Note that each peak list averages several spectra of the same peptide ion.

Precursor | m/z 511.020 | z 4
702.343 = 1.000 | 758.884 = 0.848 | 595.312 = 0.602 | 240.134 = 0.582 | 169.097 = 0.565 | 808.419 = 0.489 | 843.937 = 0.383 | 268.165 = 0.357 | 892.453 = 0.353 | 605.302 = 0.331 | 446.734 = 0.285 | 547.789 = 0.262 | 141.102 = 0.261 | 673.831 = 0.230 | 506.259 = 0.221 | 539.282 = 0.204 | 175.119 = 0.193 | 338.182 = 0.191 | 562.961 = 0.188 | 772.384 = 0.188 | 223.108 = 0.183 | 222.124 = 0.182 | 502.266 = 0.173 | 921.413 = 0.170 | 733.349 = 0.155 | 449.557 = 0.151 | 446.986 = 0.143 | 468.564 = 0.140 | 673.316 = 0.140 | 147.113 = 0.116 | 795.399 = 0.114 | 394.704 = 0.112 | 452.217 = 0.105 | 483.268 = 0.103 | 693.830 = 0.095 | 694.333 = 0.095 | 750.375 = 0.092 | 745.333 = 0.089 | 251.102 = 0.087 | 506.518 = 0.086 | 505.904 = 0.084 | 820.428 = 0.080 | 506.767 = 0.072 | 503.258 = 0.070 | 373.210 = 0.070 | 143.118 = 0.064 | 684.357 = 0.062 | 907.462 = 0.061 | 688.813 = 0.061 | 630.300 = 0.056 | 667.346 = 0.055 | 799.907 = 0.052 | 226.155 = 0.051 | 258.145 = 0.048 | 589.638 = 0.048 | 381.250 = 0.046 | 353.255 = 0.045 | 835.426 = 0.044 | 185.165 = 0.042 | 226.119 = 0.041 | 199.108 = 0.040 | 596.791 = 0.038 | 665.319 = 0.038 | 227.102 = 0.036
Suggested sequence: EKPAVLGHDEAAYSKNRR
Probability correct: 0.99
Chemical formula: C87H141N29O28; Monoisotopic mass: 2040.0501 Da; Matched intensity: 72%; Source protein: Peptidoglycan-associated lipoprotein (pal, P0A912); Stretches of unproven order: E1-K2, A11-R17
Peak identities:
702.343 = 1.000 = y12^2+ | 758.884 = 0.848 = y13^2+ | 595.312 = 0.602 = y16^3+ | 240.134 = 0.582 = b2-H2O | 169.097 = 0.565 = b3-H2O^2+ | 808.419 = 0.489 = y14^2+ | 843.937 = 0.383 = y15^2+ | 268.165 = 0.357 = internal PAV | 892.453 = 0.353 = unassigned | 605.302 = 0.331 = y10^2+ | 446.734 = 0.285 = y16^4+ | 547.789 = 0.262 = y9^2+ | 141.102 = 0.261 = unassigned | 673.831 = 0.230 = y11^2+ | 506.259 = 0.221 = y13^3+ | 539.282 = 0.204 = y14^3+ | 175.119 = 0.193 = y1 | 338.182 = 0.191 = unassigned | 562.961 = 0.188 = y15^3+ | 772.384 = 0.188 = unassigned | 223.108 = 0.183 = internal YS-CO | 222.124 = 0.182 = unassigned | 502.266 = 0.173 = unassigned | 921.413 = 0.170 = unassigned | 733.349 = 0.155 = unassigned | 449.557 = 0.151 = y11^3+ | 446.986 = 0.143 = y16^4+ isotope | 468.564 = 0.140 = y12^3+ | 673.316 = 0.140 = unassigned | 147.113 = 0.116 = unassigned | 795.399 = 0.114 = unassigned | 394.704 = 0.112 = unassigned | 452.217 = 0.105 = unassigned | 483.268 = 0.103 = y8^2+ | 693.830 = 0.095 = y12-NH3^2+ | 694.333 = 0.095 = y12-NH3^2+ isotope | 750.375 = 0.092 = y13-NH3^2+ | 745.333 = 0.089 = unassigned | 251.102 = 0.087 = internal YS | 506.518 = 0.086 = prec-H2O^4+ | 505.904 = 0.084 = unassigned | 820.428 = 0.080 = unassigned | 506.767 = 0.072 = prec-NH3^4+ | 503.258 = 0.070 = unassigned | 373.210 = 0.070 = unassigned | 143.118 = 0.064 = unassigned | 684.357 = 0.062 = unassigned | 907.462 = 0.061 = unassigned | 688.813 = 0.061 = unassigned | 630.300 = 0.056 = unassigned | 667.346 = 0.055 = unassigned | 799.907 = 0.052 = y14-NH3^2+ | 226.155 = 0.051 = internal KP | 258.145 = 0.048 = b2 | 589.638 = 0.048 = unassigned | 381.250 = 0.046 = internal PAVL | 353.255 = 0.045 = unassigned | 835.426 = 0.044 = y15-NH3^2+ | 185.165 = 0.042 = unassigned | 226.119 = 0.041 = unassigned | 199.108 = 0.040 = unassigned | 596.791 = 0.038 = y10-NH3^2+ | 665.319 = 0.038 = y11-NH3^2+ | 227.102 = 0.036 = unassigned

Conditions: Biological source: Escherichia coli. Note that fragmentation was by HCD.